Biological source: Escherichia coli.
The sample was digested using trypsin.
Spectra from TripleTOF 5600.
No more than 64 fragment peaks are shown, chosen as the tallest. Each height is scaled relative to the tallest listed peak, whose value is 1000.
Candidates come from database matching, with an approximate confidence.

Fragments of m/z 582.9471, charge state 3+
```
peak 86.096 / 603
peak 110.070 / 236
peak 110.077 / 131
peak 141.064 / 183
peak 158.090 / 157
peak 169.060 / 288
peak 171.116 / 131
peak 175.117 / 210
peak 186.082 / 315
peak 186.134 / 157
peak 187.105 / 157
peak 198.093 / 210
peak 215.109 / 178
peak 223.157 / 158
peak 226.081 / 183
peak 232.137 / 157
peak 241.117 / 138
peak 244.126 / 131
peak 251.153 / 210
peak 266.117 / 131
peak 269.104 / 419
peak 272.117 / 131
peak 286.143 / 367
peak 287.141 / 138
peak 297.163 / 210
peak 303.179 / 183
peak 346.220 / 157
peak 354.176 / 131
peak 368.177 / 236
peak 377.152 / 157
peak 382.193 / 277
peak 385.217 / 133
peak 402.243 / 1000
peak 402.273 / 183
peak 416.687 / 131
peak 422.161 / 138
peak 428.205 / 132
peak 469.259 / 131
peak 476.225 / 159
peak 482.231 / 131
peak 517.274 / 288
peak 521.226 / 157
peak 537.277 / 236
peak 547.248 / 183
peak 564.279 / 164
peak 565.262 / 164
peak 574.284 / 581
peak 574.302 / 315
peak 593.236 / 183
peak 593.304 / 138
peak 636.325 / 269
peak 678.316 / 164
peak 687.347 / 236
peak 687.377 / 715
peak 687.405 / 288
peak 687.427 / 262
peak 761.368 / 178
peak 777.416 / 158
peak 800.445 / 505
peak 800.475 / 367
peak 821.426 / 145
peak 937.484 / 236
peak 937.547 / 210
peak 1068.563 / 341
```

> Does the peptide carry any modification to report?
Yes, the following: phosphorylation on S4.

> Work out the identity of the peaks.
* 175.117 = y1+
* 232.137 = y2+
* 303.179 = y3+
* 402.243 = y4+
* 517.274 = y5+
* 574.302 = y6+
* 687.377 = y7+
* 800.475 = y8+
* 469.259 = y9++
* 1068.563 = y10+
* 385.217 = y4-NH3+
* 169.060 = b2-NH3+
* 354.176 = b4-H3PO4+
* 482.231 = b5-H3PO4+
* 158.090 = a2+
* 368.177 = internal VMH
* 382.193 = internal MHI
* 86.096 = L/I immonium
* 110.070 = H immonium

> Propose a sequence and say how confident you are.
1. ANVS(ph)QVMHIIGDVAGR (confidence 0.99)

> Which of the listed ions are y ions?
y1, y2, y3, y4, y5, y6, y7, y8, y9 and y10.